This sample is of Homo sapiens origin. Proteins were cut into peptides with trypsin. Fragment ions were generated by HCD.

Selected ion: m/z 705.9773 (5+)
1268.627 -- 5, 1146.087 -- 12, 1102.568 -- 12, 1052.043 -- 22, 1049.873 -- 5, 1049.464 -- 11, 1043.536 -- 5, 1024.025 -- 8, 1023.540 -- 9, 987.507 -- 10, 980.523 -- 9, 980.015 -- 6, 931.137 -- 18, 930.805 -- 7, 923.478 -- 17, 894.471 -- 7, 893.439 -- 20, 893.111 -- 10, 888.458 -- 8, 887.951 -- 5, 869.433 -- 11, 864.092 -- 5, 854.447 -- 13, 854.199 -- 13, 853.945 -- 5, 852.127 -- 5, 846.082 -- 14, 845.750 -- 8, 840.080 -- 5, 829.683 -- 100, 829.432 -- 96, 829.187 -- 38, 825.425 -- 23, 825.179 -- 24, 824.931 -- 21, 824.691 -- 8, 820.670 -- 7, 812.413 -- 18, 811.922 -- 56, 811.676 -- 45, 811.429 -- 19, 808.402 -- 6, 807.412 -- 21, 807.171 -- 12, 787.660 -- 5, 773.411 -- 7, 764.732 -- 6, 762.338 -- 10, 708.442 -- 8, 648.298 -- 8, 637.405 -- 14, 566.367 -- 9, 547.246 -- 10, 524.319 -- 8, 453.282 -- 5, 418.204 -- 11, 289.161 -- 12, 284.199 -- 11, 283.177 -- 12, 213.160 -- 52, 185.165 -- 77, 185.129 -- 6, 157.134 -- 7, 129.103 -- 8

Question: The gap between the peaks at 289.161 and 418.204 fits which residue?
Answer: Between the peaks lies a gap of 129.043, matching glutamate (E), for which the residue mass is 129.043.

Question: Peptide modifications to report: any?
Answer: No, none to report.

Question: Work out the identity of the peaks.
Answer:
ion	m/z
y2 +NR	289.161
y3 +E	418.204
y4 +E	547.246
y5 +T	648.298
y6 +N	762.338
y9 +GTE	1049.464
y15++	887.951
y16++ +A	923.478
y17++ +I	980.015
y18++ +S	1023.540
y19++ +G	1052.043
y20++ +T	1102.568
y21++ +S	1146.087
y22+++ +E	807.412
y23+++ +D	845.750
y24+++ +A	869.433
y25+++ +A	893.111
y26+++ +L	930.805
y28+++ +GI	987.507
b2 +IV	213.160
b3 +A	284.199
b6 +PGK	566.367
y19-NH3++	1043.536
a2	185.165
int(PGK)	283.177
int(PGKGI)	453.282
y23+++ M+1	846.082
y15++ M+1	888.458
y25+++ M+1	893.439
y26+++ M+1	931.137
y17++ M+1	980.523

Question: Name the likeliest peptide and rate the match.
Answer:
* IVAPGKGILAADESTGSIAKRLQSIGTENTEENR (confidence 0.99)

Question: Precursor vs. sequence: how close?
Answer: The deviation from the calculated m/z of 705.9760 is +1.9 ppm.

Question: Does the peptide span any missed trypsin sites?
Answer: Missed cleavage count: 3; located after K6, K20 and R21.

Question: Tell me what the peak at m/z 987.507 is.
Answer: The m/z 987.507 peak is y28+++, meaning the last 28 residues (GILAADESTGSIAKRLQSIGTENTEENR), charge 3+.